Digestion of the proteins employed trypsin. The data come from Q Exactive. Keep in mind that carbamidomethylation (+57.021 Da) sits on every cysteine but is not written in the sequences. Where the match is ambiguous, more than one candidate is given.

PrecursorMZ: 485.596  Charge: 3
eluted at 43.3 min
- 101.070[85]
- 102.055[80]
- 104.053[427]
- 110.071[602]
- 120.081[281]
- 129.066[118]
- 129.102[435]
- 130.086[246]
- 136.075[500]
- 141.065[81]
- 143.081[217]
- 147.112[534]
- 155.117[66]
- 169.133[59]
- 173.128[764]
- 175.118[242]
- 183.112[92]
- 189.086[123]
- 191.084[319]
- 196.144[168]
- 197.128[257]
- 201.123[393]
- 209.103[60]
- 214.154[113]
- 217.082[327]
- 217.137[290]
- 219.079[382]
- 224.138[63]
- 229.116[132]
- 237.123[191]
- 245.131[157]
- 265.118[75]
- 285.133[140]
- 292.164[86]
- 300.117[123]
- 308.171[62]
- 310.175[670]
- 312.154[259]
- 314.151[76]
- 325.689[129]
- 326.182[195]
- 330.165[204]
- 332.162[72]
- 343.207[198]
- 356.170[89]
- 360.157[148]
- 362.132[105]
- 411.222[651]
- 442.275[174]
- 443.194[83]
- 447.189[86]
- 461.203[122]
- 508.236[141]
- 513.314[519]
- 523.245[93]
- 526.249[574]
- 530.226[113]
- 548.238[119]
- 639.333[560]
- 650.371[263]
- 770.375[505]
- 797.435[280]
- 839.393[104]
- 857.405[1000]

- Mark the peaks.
  m/z 175.118: y1 +R
m/z 343.207: y3 +PA
m/z 442.275: y4 +V
m/z 513.314: y5 +A
m/z 650.371: y6 +H
m/z 325.689: y6++
m/z 797.435: y7 +F
m/z 326.182: y3-NH3
m/z 224.138: b2-H2O
m/z 312.154: b3-NH3
m/z 101.070: a1
m/z 214.154: a2
m/z 308.171: internal-HAV
m/z 330.165: internal-LSE
m/z 356.170: internal-FHA
m/z 102.055: Imm-E
m/z 110.071: Imm-H
m/z 120.081: Imm-F

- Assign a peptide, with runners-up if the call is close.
  QLSETVFHAVPAR
Match confidence: high, 99%
Further peaks fit a co-eluting peptide: ISMIDTYK/2 at m/z 485.75, with y1 147.112, b2 201.123, y2 310.175, b3 332.162, y3 411.222, y4 526.249, y5 639.333, y6 770.375, y7 857.405